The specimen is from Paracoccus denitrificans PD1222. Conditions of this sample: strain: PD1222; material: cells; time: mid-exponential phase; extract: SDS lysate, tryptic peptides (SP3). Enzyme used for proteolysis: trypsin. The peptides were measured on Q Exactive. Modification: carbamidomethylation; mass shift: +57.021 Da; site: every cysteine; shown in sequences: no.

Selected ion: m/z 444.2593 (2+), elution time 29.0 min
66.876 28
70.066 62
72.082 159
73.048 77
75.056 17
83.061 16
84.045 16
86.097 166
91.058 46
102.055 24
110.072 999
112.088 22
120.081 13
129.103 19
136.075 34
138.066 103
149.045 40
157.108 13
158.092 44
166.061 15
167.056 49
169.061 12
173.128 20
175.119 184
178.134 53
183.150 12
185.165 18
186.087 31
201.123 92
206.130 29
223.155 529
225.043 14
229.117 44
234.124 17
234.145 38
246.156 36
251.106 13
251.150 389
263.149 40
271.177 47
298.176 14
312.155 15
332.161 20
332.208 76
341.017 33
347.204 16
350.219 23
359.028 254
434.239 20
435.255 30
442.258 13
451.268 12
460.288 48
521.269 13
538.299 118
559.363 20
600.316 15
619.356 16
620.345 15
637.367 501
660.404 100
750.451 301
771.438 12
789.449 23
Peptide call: HLVSYLR (99%)
Modifications: none
Theoretical neutral mass: 886.5025 Da
Mass error: +1.8 ppm
Share of listed intensity explained: 70%
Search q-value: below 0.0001
Protein match: Proline--tRNA ligase (proS, A1B1L0)
Location: 177-183
Observed mass: 886.504 Da
Residues whose order the peaks leave open: none
Fragment annotation:
72.082	imm(V)
86.097	imm(L/I)
110.072	imm(H)
112.088	imm(R-NH3)
136.075	imm(Y)
157.108	y1-H2O
158.092	y1-NH3
175.119	y1
223.155	a2
251.150	b2
271.177	y2-NH3
332.208	b3-H2O
350.219	b3
434.239	y3-NH3
435.255	precursor-H2O(2+)
451.268	y3
521.269	y4-NH3
538.299	y4
600.316	b5
619.356	y5-H2O
620.345	y5-NH3
637.367	y5
750.451	y6